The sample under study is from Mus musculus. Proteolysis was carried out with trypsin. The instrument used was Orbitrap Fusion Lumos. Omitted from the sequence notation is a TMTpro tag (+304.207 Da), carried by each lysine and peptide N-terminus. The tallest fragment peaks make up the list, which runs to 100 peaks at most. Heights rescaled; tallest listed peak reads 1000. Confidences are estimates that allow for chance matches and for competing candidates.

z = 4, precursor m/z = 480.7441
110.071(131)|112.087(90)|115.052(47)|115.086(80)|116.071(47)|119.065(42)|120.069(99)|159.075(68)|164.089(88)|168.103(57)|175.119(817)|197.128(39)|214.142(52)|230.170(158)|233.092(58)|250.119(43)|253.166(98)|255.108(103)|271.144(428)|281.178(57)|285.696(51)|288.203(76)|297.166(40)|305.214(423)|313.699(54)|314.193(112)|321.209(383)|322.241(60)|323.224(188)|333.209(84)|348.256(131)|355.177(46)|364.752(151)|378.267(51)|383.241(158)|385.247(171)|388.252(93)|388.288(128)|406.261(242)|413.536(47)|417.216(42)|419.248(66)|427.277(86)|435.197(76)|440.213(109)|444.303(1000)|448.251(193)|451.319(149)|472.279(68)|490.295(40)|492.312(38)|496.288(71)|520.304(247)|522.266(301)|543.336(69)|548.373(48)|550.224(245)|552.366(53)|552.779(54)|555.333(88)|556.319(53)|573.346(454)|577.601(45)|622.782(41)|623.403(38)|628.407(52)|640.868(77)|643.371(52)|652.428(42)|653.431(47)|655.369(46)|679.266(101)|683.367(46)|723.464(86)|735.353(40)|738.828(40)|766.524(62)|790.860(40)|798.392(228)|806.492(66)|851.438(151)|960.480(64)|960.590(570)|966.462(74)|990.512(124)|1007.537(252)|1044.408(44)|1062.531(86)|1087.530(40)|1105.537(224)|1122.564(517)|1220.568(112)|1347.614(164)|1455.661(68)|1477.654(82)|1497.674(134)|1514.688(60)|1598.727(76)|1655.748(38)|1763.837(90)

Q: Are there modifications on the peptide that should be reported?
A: Yes, report deamidation on N4.

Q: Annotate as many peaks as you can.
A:
  175.119 y1
  444.303 y3
  573.346 y4
  851.438 y6
  1007.537 y7
  1122.564 y8
  1514.688 y11
  406.261 b1
  520.304 b2
  683.367 b3
  798.392 b4
  1347.614 b8
  738.828 b9^2+
  314.193 y2-NH3
  427.277 y3-NH3
  214.142 y3-NH3^2+
  555.333 y4-H2O
  556.319 y4-NH3
  417.216 y6-H2O^2+
  990.512 y7-NH3
  1105.537 y8-NH3
  552.779 y8-H2O^2+
  1220.568 y9-NH3
  1497.674 y11-NH3
  378.267 a1
  492.312 a2
  655.369 a3
  960.480 precursor^2+
  435.197 DRY internal
  550.224 YN[Deamidated]DR internal
  112.087 immonium R-NH3
  305.214 tag ion

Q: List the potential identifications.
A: TNYN[Deamidated]DRYDEIRR 99%

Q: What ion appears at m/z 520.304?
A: The peak at m/z 520.304 is assigned to b2, which represents the first 2 residues (TN), charge 1+.

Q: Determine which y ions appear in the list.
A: y1, y3, y4, y6, y7, y8 and y11.

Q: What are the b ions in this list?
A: b1, b2, b3, b4, b8 and b9.